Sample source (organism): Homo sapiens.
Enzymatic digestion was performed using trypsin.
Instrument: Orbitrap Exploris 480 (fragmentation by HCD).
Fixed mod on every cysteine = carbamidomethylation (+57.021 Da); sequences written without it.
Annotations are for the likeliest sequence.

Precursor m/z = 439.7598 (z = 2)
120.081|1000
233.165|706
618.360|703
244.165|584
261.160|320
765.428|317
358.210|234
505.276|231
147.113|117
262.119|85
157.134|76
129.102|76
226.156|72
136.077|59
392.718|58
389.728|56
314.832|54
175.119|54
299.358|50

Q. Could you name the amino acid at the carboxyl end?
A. Lysine [K].

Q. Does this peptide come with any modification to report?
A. No modification to report.

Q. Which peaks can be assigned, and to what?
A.
  147.11 y1 +K
  261.16 y3 +GG
  358.21 y4 +P
  505.28 y5 +F
  765.43 y7 +LF
  618.36 b5
  129.10 y1-H2O
  120.08 imm F

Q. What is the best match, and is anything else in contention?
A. LLFFPGGK, 0.90

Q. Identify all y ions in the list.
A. y1, y3, y4, y5 and y7.

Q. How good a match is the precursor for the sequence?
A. The error is -1.3 ppm, given a calculated m/z of 439.7604.

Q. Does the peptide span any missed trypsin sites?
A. None were missed.